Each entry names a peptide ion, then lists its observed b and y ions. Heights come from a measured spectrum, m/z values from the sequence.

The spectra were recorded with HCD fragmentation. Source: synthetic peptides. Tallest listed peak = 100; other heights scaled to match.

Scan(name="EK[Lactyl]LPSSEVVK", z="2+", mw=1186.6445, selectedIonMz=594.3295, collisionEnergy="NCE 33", mz=[147.11, 246.18, 330.17, 345.25, 373.21, 443.25, 561.32, 648.36, 745.41, 858.49], I=[14, 5, 28, 5, 14, 10, 3, 9, 100, 29], label=["y1", "y2", "b2", "y3", "y7²⁺", "b3", "y5", "y6", "y7", "y8"])

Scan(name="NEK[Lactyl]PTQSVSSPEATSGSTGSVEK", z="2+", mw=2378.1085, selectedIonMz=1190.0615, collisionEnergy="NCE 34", mz=[444.21, 519.28, 620.33, 764.38, 851.41, 952.46, 1023.50, 1249.59, 1336.62, 1423.65, 1522.72, 1609.76, 1935.91], I=[100, 14, 19, 26, 25, 19, 25, 72, 28, 52, 19, 15, 34], label=["b3", "y5", "y6", "y8", "y9", "y10", "y11", "y13", "y14", "y15", "y16", "y17", "y20"])

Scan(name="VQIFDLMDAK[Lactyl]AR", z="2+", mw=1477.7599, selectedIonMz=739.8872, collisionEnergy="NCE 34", mz=[175.12, 228.13, 246.16, 341.22, 446.27, 517.31, 632.34, 763.38, 876.46, 991.49, 1138.56, 1251.64], I=[33, 100, 6, 10, 5, 32, 19, 33, 37, 41, 65, 52], label=["y1", "b2", "y2", "b3", "y3", "y4", "y5", "y6", "y7", "y8", "y9", "y10"])

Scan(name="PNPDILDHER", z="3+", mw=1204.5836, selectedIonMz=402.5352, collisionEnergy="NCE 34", mz=[175.12, 212.10, 221.11, 278.63, 304.16, 335.17, 391.71, 424.18, 441.22, 449.22, 497.75, 537.27, 556.25, 669.33, 765.38, 782.42, 897.44], I=[88, 51, 14, 3, 24, 6, 4, 17, 100, 3, 8, 3, 53, 55, 4, 43, 45], label=["y1", "b2", "y3²⁺", "y4²⁺", "y2", "y5²⁺", "y6²⁺", "b4", "y3", "y7²⁺", "y8²⁺", "b5", "y4", "y5", "b7", "y6", "y7"])